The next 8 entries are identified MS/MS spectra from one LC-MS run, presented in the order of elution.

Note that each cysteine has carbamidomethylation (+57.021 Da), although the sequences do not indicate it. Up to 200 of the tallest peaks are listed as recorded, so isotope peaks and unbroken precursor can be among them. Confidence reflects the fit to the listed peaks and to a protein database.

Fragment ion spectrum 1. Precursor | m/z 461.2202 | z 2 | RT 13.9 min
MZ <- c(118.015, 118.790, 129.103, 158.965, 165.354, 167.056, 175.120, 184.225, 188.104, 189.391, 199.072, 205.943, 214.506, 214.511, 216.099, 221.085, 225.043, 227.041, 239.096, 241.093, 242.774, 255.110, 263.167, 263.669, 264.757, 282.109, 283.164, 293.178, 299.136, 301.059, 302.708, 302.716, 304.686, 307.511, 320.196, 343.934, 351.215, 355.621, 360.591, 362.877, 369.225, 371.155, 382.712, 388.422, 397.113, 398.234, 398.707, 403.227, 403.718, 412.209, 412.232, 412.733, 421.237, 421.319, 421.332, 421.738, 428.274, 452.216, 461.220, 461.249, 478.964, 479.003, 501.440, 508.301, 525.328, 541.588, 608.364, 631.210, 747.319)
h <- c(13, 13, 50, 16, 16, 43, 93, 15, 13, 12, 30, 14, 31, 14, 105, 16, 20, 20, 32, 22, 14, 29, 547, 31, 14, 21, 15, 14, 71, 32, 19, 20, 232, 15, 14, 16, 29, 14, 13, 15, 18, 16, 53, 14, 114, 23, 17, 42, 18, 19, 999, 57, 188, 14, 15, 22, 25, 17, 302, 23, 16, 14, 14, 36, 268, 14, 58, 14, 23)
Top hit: SQT[Phospho]PPRR
Estimated probability: 0.90
Fragment assignments:
175.120: y1
428.274: y3
525.328: y4
263.167: y4 2+
216.099: b2
397.113: b3
747.319: b6
508.301: y4-NH3
608.364: y5-H3PO4
304.686: y5-H3PO4 2+
199.072: b2-NH3
299.136: b3-H3PO4
188.104: a2
412.232: precursor-H3PO4 2+
452.216: precursor-H2O 2+
461.220: precursor 2+
351.215: int. PPR
263.669: y4 2+ isotope
412.733: precursor-H3PO4 2+ isotope

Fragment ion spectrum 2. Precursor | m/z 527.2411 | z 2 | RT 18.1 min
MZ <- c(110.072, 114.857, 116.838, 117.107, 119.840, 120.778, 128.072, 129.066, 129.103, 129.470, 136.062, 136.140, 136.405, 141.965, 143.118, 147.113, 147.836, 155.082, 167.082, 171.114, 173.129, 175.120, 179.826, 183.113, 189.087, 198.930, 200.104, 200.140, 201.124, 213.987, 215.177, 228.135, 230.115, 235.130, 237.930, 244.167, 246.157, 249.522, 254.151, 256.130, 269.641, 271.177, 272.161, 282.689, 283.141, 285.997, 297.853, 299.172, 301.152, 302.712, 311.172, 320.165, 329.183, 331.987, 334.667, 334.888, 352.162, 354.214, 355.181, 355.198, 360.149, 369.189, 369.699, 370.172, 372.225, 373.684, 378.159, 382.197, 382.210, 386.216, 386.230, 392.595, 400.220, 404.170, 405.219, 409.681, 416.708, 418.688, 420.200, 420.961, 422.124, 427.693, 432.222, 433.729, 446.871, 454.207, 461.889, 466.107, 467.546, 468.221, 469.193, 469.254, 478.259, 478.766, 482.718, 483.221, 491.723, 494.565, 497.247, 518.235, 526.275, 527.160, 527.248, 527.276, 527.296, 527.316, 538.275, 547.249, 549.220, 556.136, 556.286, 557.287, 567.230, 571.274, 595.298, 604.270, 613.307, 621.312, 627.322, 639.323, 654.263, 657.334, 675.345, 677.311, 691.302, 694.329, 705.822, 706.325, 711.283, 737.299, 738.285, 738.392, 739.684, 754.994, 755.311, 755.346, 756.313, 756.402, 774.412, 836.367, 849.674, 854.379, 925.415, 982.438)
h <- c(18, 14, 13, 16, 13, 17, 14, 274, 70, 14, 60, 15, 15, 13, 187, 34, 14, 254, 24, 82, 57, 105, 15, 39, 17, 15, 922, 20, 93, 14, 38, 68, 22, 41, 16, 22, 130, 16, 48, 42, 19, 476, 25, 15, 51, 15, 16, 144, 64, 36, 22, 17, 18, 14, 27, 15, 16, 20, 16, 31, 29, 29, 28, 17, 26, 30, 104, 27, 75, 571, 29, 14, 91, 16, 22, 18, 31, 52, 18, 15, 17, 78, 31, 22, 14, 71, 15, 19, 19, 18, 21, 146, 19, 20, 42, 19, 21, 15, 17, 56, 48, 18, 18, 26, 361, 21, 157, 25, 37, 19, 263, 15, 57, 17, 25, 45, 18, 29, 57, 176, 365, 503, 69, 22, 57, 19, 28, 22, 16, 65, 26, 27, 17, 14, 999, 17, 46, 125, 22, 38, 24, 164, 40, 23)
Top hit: AGAVTST[Phospho]PNR
Estimated probability: 0.99
Fragment assignments:
175.120: y1
386.216: y3
567.230: y4
654.263: y5
755.311: y6
378.159: y6 2+
854.379: y7
427.693: y7 2+
925.415: y8
982.438: y9
491.723: y9 2+
129.066: b2
200.104: b3
299.172: b4
400.220: b5
369.189: y3-NH3
469.254: y4-H3PO4
549.220: y4-H2O
556.286: y5-H3PO4
657.334: y6-H3PO4
737.299: y6-H2O
738.285: y6-NH3
756.402: y7-H3PO4
836.367: y7-H2O
418.688: y7-H2O 2+
454.207: y8-H2O 2+
482.718: y9-H2O 2+
382.210: b5-H2O
271.177: a4
372.225: a5
518.235: precursor-H2O 2+
143.118: int. AV-CO
171.114: int. AV
173.129: int. VT-CO
183.113: int. VT-H2O
189.087: int. TS
201.124: int. VT
228.135: int. GAV
254.151: int. AVT-H2O
272.161: int. AVT
329.183: int. GAVT
483.221: y9-H2O 2+ isotope
557.287: y5-H3PO4 isotope
756.313: y6 isotope

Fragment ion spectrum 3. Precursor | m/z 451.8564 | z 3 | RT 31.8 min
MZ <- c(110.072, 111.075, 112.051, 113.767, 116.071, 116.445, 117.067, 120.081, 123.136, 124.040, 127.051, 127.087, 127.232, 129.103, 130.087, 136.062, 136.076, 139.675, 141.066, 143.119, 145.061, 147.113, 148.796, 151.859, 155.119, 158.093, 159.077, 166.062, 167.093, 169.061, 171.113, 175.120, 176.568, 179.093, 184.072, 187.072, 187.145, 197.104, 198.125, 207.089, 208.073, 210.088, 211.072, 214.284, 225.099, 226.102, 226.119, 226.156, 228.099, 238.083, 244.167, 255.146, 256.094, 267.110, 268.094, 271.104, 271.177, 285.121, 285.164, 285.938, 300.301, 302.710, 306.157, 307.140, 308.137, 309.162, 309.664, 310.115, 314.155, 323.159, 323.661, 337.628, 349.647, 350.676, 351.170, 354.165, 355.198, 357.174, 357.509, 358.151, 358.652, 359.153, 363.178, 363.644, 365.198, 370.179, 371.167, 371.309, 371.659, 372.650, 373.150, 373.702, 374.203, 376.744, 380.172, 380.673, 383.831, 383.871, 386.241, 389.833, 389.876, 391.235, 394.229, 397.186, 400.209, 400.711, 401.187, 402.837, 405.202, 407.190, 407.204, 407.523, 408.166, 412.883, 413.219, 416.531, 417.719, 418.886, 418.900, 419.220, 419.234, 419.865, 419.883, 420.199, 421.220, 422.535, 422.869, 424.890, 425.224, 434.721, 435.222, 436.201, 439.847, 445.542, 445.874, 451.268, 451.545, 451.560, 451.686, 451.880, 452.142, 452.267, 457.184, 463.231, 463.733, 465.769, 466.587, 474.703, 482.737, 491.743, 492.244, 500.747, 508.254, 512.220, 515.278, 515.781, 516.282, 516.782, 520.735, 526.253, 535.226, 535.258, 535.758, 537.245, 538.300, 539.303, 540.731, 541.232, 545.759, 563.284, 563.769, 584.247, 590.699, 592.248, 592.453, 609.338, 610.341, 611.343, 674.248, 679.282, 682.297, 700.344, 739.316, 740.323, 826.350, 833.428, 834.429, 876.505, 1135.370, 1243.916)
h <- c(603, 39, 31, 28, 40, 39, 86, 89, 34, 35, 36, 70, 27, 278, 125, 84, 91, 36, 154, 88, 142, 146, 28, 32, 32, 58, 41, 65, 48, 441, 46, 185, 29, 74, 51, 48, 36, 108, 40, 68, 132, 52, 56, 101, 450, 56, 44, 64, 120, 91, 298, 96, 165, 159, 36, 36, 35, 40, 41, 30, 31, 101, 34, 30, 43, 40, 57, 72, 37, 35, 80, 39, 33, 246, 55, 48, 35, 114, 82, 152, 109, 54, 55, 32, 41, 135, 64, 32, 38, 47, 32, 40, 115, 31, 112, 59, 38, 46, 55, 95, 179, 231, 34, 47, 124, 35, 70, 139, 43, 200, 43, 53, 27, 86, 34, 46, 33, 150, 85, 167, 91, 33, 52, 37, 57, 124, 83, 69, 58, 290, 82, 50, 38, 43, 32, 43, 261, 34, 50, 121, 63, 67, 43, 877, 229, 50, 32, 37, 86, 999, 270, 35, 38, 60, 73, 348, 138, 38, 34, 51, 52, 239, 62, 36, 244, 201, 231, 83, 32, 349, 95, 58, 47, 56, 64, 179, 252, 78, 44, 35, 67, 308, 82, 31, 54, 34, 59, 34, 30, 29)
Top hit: EGSGGS[Phospho]VHGDFPK
Estimated probability: 0.99
Fragment assignments:
147.113: y1
244.167: y2
391.235: y3
563.284: y5
700.344: y6
350.676: y6 2+
400.209: y7 2+
512.220: y9 2+
540.731: y10 2+
584.247: y11 2+
389.833: y11 3+
187.072: b2
129.103: y1-H2O
130.087: y1-NH3
226.156: y2-H2O
434.721: y8-H3PO4 2+
474.703: y8-H2O 2+
463.231: y9-H3PO4 2+
491.743: y10-H3PO4 2+
535.258: y11-H3PO4 2+
563.769: y12-H3PO4 2+
169.061: b2-H2O
256.094: b3-H2O
159.077: a2
117.067: int. GS-CO
127.051: int. GS-H2O
145.061: int. GS
310.115: int. HGD
457.184: int. HGDF
110.072: H immonium
120.081: F immonium
111.075: H immonium isotope
400.711: y7 2+ isotope
435.222: y8-H3PO4 2+ isotope
463.733: y9-H3PO4 2+ isotope
492.244: y10-H3PO4 2+ isotope
535.758: y11-H3PO4 2+ isotope
541.232: y10 2+ isotope

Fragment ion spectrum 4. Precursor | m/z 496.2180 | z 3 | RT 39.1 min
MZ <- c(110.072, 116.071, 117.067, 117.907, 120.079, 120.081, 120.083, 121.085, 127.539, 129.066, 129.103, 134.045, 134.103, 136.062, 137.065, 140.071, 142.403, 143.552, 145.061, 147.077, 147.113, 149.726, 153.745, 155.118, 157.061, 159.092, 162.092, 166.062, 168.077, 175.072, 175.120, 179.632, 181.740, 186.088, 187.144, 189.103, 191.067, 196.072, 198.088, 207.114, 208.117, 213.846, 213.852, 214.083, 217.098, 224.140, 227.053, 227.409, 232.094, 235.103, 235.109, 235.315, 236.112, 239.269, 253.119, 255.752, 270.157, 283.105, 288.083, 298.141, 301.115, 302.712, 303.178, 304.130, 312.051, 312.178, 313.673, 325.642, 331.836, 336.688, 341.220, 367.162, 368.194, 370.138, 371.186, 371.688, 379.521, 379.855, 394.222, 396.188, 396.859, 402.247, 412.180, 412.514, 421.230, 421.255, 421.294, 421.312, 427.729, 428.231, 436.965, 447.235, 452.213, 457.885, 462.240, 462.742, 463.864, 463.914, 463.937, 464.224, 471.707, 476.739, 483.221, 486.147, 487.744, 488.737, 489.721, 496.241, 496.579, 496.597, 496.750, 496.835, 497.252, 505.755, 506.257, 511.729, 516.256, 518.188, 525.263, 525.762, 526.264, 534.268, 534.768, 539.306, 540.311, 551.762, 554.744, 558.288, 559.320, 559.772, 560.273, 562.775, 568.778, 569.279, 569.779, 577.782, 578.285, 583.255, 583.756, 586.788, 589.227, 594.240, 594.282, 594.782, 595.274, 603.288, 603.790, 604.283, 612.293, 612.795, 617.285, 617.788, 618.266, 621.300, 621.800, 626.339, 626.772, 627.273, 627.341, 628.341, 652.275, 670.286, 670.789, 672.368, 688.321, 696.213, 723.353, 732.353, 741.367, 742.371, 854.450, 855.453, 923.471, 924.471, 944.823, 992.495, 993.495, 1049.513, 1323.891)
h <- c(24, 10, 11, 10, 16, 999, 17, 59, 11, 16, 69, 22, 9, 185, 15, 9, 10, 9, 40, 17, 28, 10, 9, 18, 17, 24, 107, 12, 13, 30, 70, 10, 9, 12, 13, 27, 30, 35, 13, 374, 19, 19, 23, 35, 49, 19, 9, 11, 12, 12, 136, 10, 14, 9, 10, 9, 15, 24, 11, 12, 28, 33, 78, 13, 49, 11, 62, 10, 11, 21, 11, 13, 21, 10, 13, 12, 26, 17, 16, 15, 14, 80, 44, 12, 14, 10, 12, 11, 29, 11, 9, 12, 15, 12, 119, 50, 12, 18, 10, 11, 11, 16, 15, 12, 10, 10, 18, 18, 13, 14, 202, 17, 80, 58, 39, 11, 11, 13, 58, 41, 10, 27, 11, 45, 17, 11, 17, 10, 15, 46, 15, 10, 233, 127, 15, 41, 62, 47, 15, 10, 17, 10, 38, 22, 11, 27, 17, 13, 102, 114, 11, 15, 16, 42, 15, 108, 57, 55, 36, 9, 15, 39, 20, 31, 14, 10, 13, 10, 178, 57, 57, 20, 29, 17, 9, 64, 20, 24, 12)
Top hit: FSSGSS[Phospho]IDSHVQR
Estimated probability: 0.95
Fragment assignments:
175.120: y1
303.178: y2
402.247: y3
539.306: y4
270.157: y4 2+
626.339: y5
313.673: y5 2+
741.367: y6
371.186: y6 2+
854.450: y7
427.729: y7 2+
554.744: y9 2+
583.255: y10 2+
626.772: y11 2+
670.286: y12 2+
235.109: b2
723.353: y6-H2O
923.471: y8-H3PO4
462.240: y8-H3PO4 2+
505.755: y9-H3PO4 2+
534.268: y10-H3PO4 2+
577.782: y11-H3PO4 2+
621.300: y12-H3PO4 2+
217.098: b2-H2O
304.130: b3-H2O
207.114: a2
117.067: int. SG-CO
145.061: int. SG
147.077: int. SS-CO
157.061: int. SS-H2O
175.072: int. SS
214.083: int. SSG-H2O
232.094: int. SSG
110.072: H immonium
120.081: F immonium
121.085: F immonium isotope
208.117: a2 isotope
236.112: b2 isotope
371.688: y6 2+ isotope
428.231: y7 2+ isotope
462.742: y8-H3PO4 2+ isotope
506.257: y9-H3PO4 2+ isotope
534.768: y10-H3PO4 2+ isotope
540.311: y4 isotope
583.756: y10 2+ isotope
621.800: y12-H3PO4 2+ isotope
627.273: y11 2+ isotope
627.341: y5 isotope
628.341: y5 2nd isotope
670.789: y12 2+ isotope
742.371: y6 isotope
855.453: y7 isotope
924.471: y8-H3PO4 isotope

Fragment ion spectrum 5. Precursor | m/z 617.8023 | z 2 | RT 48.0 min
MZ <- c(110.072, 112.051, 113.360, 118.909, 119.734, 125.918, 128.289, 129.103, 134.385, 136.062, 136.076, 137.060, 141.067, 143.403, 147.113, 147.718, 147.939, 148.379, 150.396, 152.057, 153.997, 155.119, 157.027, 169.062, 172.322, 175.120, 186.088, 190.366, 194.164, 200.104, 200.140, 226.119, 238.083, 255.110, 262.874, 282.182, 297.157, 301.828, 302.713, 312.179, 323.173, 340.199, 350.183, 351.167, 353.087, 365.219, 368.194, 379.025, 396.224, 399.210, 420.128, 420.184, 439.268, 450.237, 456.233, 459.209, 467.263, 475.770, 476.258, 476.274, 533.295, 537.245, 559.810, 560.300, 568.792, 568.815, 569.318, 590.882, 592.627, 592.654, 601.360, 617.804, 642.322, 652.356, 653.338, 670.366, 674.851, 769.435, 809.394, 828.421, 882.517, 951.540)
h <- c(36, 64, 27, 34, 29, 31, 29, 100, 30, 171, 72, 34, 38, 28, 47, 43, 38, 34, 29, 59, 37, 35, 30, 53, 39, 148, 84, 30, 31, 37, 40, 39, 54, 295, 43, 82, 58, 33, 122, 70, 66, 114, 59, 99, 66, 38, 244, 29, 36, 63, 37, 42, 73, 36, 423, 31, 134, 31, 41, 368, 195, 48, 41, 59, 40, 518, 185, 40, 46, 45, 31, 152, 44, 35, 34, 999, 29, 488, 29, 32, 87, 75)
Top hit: ANS[Phospho]LVTLGSHR
Estimated probability: 0.99
Fragment assignments:
175.120: y1
312.179: y2
399.210: y3
456.233: y4
670.366: y6
769.435: y7
882.517: y8
186.088: b2
353.087: b3
652.356: y6-H2O
653.338: y6-NH3
951.540: y9-H3PO4
476.274: y9-H3PO4 2+
533.295: y10-H3PO4 2+
169.062: b2-NH3
255.110: b3-H3PO4
368.194: b4-H3PO4
467.263: b5-H3PO4
568.815: precursor-H3PO4 2+
617.804: precursor 2+
110.072: H immonium
569.318: precursor-H3PO4 2+ isotope

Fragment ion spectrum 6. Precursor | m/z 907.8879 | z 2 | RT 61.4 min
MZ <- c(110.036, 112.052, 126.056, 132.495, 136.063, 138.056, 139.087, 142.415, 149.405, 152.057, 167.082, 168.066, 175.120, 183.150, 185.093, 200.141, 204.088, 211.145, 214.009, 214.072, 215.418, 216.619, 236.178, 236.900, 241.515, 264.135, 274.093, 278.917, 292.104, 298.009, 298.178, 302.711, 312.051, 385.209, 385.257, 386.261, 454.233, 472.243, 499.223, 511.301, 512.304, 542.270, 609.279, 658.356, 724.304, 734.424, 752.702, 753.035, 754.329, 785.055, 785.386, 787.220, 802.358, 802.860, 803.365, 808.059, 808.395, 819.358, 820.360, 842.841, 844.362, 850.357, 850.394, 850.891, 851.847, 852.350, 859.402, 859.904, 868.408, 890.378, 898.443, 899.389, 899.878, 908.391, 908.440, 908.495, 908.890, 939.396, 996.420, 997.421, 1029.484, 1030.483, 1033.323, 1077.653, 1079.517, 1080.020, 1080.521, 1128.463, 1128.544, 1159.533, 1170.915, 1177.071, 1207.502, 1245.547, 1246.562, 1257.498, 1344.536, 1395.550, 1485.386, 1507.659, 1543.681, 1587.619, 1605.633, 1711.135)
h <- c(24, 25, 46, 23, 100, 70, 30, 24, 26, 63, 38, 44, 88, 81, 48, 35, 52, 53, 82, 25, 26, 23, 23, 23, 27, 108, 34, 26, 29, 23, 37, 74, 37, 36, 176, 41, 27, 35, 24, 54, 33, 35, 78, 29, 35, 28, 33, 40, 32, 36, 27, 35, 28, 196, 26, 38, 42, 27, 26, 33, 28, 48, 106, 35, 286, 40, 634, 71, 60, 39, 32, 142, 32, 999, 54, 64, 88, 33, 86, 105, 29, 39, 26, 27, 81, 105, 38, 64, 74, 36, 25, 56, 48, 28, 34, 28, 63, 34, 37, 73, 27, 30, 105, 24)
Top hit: LPSSSSEMGSQDGS[Phospho]PLR
Estimated probability: 0.99
Fragment assignments:
175.120: y1
385.257: y3
609.279: y5
724.304: y6
939.396: y8
996.420: y9
211.145: b2
298.178: b3
385.209: b4
472.243: b5
819.358: b8
511.301: y5-H3PO4
898.443: y9-H3PO4
1029.484: y10-H3PO4
1587.619: y15-NH3
802.358: y16-H3PO4 2+
842.841: y16-NH3 2+
454.233: b5-H2O
183.150: a2
386.261: y3 isotope
512.304: y5-H3PO4 isotope
820.360: b8 isotope
997.421: y9 isotope

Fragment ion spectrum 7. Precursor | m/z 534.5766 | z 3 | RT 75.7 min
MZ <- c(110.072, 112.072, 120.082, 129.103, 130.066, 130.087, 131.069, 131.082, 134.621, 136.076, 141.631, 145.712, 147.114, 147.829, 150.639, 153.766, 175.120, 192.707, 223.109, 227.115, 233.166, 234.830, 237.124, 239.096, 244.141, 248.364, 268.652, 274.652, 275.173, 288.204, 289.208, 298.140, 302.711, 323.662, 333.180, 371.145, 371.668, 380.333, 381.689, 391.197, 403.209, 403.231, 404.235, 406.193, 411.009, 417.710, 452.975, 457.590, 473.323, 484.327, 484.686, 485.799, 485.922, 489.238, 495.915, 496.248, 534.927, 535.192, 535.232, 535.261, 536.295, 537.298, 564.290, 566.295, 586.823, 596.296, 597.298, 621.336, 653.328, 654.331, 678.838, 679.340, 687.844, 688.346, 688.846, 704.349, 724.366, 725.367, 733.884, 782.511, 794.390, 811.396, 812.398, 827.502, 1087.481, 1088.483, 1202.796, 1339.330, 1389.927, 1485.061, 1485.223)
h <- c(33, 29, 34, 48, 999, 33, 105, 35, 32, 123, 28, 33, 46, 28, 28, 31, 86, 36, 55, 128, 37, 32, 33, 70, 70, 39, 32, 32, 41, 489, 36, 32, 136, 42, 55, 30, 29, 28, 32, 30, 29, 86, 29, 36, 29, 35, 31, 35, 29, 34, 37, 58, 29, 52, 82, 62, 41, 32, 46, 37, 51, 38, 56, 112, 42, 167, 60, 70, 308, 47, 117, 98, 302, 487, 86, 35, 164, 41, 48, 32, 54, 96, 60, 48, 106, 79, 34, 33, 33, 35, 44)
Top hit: SRPWS[Phospho]PSASYDLR
Estimated probability: 0.99
Fragment assignments:
175.120: y1
288.204: y2
403.231: y3
566.295: y4
653.328: y5
724.366: y6
811.396: y7
244.141: b2
489.238: y9-H3PO4 2+
227.115: b2-NH3
596.296: b5-H3PO4
136.076: Y immonium
289.208: y2 isotope
404.235: y3 isotope
597.298: b5-H3PO4 isotope
654.331: y5 isotope
725.367: y6 isotope
812.398: y7 isotope

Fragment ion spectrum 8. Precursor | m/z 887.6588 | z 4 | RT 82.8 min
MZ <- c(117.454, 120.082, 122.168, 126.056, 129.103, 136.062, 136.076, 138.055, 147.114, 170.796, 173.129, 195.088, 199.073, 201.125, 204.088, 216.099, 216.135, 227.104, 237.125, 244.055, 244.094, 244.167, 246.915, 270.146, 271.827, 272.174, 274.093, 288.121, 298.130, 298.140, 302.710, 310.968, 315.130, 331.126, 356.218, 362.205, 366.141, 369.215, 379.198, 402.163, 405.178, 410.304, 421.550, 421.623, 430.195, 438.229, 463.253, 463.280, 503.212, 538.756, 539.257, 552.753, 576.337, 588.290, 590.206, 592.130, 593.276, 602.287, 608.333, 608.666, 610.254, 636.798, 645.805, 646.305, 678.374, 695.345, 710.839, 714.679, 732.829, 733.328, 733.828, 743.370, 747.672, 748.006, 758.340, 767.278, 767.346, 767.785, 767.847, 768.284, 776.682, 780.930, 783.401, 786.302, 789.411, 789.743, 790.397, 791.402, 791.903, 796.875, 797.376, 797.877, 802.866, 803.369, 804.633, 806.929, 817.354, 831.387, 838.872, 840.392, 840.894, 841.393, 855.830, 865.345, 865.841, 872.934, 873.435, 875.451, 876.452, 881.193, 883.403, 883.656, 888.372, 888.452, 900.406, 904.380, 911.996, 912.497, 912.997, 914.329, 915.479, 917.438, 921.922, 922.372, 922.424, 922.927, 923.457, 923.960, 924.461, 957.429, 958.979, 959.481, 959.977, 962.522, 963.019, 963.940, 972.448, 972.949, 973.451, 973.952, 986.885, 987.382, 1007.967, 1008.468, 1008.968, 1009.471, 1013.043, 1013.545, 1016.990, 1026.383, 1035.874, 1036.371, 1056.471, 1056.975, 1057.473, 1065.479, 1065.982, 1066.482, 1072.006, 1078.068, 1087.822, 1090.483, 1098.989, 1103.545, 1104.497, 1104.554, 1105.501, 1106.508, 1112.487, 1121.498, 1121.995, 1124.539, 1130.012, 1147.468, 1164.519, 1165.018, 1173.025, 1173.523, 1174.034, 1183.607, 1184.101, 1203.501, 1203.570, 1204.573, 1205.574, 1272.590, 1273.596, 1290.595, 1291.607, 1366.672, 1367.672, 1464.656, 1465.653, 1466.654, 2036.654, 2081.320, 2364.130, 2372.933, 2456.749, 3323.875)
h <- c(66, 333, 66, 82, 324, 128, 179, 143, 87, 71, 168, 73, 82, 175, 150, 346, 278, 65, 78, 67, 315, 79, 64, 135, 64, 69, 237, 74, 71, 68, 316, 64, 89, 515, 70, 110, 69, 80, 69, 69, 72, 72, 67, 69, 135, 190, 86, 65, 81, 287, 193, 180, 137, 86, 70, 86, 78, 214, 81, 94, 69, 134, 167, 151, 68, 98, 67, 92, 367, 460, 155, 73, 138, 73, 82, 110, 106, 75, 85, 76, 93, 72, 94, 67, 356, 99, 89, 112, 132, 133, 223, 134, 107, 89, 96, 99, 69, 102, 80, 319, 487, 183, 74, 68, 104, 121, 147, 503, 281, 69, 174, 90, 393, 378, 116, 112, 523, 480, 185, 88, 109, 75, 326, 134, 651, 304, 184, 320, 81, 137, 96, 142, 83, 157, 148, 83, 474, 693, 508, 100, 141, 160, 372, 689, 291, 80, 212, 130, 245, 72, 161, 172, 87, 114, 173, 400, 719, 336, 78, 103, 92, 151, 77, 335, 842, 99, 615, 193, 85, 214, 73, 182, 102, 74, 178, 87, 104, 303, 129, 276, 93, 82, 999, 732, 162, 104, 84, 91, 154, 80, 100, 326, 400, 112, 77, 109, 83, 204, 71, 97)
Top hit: LSSVSSHDSGFVSQDATYSKPPS[Phospho]PMPSDITSQK
Estimated probability: 0.99
Fragment assignments:
147.114: y1
362.205: y3
463.253: y4
576.337: y5
875.451: y8
438.229: y8 2+
1103.545: y10
1464.656: y13
732.829: y13 2+
796.875: y14 2+
840.392: y15 2+
921.922: y16 2+
972.448: y17 2+
1007.967: y18 2+
1065.479: y19 2+
1173.025: y21 2+
883.403: y24 3+
201.125: b2
900.406: b9
957.429: b10
1104.497: b11
552.753: b11 2+
1203.570: b12
602.287: b12 2+
1290.595: b13
645.805: b13 2+
767.346: b15 2+
802.866: b16 2+
129.103: y1-H2O
1366.672: y13-H3PO4
791.402: y15-H3PO4 2+
831.387: y15-H2O 2+
872.934: y16-H3PO4 2+
923.457: y17-H3PO4 2+
963.940: y17-NH3 2+
958.979: y18-H3PO4 2+
1056.471: y19-H2O 2+
1164.519: y21-NH3 2+
270.146: b3-H2O
369.215: b4-H2O
593.276: b12-H2O 2+
1272.590: b13-H2O
636.798: b13-H2O 2+
758.340: b15-H2O 2+
173.129: a2
216.099: int. SQ
216.135: int. SK
244.094: int. QD
288.121: int. DAT
315.130: int. QDA
331.126: int. SQD
379.198: int. YSK
402.163: int. SQDA
430.195: int. VSQD
590.206: int. PPS[Phospho]PM
120.082: F immonium
136.076: Y immonium
646.305: b13 2+ isotope
733.328: y13 2+ isotope
733.828: y13 2+ 2nd isotope
767.847: b15 2+ isotope
791.903: y15-H3PO4 2+ isotope
797.376: y14 2+ isotope
797.877: y14 2+ 2nd isotope
803.369: b16 2+ isotope
840.894: y15 2+ isotope
841.393: y15 2+ 2nd isotope
873.435: y16-H3PO4 2+ isotope
876.452: y8 isotope
922.424: y16 2+ isotope
922.927: y16 2+ 2nd isotope
923.960: y17-H3PO4 2+ isotope
924.461: y17-H3PO4 2+ 2nd isotope
959.481: y18-H3PO4 2+ isotope
959.977: y18-H3PO4 2+ 2nd isotope
972.949: y17 2+ isotope
973.451: y17 2+ 2nd isotope
973.952: y17 2+ 3rd isotope
1008.468: y18 2+ isotope
1008.968: y18 2+ 2nd isotope
1009.471: y18 2+ 3rd isotope
1056.975: y19-H2O 2+ isotope
1057.473: y19-H2O 2+ 2nd isotope
1065.982: y19 2+ isotope
1066.482: y19 2+ 2nd isotope
1104.554: y10 isotope
1105.501: b11 isotope
1106.508: b11 2nd isotope
1165.018: y21-NH3 2+ isotope
1204.573: b12 isotope
1205.574: b12 2nd isotope
1273.596: b13-H2O isotope
1367.672: y13-H3PO4 isotope
1465.653: y13 isotope
1466.654: y13 2nd isotope

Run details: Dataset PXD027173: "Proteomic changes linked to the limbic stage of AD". Sample origin: Homo sapiens. Proteolysis was carried out with trypsin. Precursors were fragmented using HCD; instrument: Q Exactive HF.